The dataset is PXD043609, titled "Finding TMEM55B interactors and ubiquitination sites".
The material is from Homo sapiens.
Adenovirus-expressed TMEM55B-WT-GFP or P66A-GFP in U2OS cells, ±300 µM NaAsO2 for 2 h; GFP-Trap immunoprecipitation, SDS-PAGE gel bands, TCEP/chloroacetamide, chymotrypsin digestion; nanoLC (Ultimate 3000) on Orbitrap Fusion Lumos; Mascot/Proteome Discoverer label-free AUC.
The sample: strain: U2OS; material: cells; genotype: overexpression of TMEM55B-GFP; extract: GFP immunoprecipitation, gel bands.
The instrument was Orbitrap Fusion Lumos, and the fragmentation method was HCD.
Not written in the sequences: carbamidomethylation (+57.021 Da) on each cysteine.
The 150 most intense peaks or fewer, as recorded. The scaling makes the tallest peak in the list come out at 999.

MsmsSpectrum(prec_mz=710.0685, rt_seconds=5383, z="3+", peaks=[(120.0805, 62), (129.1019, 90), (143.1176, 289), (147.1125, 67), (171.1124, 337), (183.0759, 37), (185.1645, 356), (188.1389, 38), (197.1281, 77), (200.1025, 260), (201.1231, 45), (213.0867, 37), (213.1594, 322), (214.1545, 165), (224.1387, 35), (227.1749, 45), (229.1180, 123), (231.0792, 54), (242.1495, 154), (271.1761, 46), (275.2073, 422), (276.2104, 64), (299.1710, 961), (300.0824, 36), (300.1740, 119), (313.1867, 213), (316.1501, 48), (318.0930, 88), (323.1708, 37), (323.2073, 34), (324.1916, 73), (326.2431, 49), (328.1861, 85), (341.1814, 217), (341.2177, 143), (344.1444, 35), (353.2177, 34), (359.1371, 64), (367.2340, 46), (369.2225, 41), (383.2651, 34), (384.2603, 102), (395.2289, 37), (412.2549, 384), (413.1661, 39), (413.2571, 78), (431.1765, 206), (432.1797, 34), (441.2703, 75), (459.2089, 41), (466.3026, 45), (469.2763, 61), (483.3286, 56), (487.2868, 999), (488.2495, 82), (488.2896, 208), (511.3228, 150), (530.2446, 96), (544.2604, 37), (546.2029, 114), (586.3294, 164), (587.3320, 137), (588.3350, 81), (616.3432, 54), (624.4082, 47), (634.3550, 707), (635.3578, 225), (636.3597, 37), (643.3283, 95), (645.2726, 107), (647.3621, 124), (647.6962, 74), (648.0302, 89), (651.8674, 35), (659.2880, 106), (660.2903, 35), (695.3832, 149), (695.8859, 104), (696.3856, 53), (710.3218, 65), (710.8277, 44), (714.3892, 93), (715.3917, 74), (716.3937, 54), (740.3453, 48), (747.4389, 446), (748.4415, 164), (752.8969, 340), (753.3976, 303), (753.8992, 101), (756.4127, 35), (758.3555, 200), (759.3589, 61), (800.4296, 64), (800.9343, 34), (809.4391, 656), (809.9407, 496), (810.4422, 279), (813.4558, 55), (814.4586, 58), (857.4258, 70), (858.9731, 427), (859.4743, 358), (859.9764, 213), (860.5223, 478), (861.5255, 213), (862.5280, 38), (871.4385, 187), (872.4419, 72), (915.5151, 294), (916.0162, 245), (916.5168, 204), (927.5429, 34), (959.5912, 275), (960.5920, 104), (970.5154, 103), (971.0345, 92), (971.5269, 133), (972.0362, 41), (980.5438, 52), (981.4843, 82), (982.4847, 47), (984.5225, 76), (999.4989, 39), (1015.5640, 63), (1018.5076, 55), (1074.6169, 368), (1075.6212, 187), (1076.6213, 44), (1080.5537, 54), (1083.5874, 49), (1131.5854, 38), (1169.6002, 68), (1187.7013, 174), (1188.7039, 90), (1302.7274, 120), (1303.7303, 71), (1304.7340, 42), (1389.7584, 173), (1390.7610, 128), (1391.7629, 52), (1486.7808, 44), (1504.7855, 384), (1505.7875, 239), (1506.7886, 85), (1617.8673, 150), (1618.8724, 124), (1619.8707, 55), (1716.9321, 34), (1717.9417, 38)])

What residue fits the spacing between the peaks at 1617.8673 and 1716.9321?
Taking the difference yields 99.0648, in agreement with valine (V), residue mass 99.0684.

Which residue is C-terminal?
Residue: lysine (K).

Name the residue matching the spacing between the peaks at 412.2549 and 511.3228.
The spacing of 99.0679 matches valine (V), whose residue mass is 99.0684.

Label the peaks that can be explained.
147.11 y1 +K | 275.21 y2 +K | 487.29 y4 +PD | 634.36 y5 +F | 747.44 y6 +L | 860.52 y7 +L | 959.59 y8 +V | 1074.62 y9 +D | 1187.70 y10 +L | 1302.73 y11 +D | 651.87 y11(2+) | 1389.76 y12 +S | 695.38 y12(2+) | 1504.79 y13 +D | 752.90 y13(2+) | 1617.87 y14 +I | 809.44 y14(2+) | 1716.93 y15 +V | 858.97 y15(2+) | 915.52 y16(2+) +L | 171.11 b2 +VA | 299.17 b3 +Q | 412.25 b4 +L | 511.32 b5 +V | 624.41 b6 +I | 1169.60 b11 | 129.10 y1-H2O | 469.28 y4-H2O | 616.34 y5-H2O | 1486.78 y13-H2O | 800.43 y14-H2O(2+) | 971.03 y17-NH3(2+) | 395.23 b4-NH3 | 143.12 a2 | 271.18 a3 | 384.26 a4 | 483.33 a5 | 185.16 int(LV-CO) | 200.10 int(AQ) | 201.12 int(ID-CO) | 213.09 int(PD) | 213.16 int(LV) | 214.15 int(QL-CO) | 227.17 int(LL) | 229.12 int(ID) | 242.15 int(QL) | 300.08 int(DSD-H2O) | 313.19 int(AQL) | 316.15 int(IDS) | 318.09 int(DSD) | 326.24 int(LVI) | 328.19 int(VID) | 341.18 int(PDK) | 341.22 int(QLV) | 344.14 int(DLD) | 431.18 int(IDSD) | 441.27 int(LVID) | 488.25 int(FPDK) | 120.08 Imm-F | 276.21 y2+i | 300.17 b3+i | 413.26 b4+i | 432.18 int(IDSD)+i | 488.29 y4+i | 635.36 y5+i | 636.36 y5+2i | 695.89 y12(2+)+i | 696.39 y12(2+)+2i | 748.44 y6+i | 753.40 y13(2+)+i | 753.90 y13(2+)+2i | 800.93 y14-H2O(2+)+i | 809.94 y14(2+)+i | 810.44 y14(2+)+2i | 859.47 y15(2+)+i | 859.98 y15(2+)+2i | 861.53 y7+i | 862.53 y7+2i | 916.02 y16(2+)+i | 916.52 y16(2+)+2i | 960.59 y8+i | 1075.62 y9+i | 1076.62 y9+2i | 1188.70 y10+i | 1303.73 y11+i | 1304.73 y11+2i | 1390.76 y12+i | 1391.76 y12+2i | 1505.79 y13+i | 1506.79 y13+2i | 1618.87 y14+i | 1619.87 y14+2i | 1717.94 y15+i

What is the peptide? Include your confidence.
VAQLVIDSDLDVLLFPDKK
Estimated probability: 99%
Lower-ranked matches: none

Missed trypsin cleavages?
The count is 1, after K18.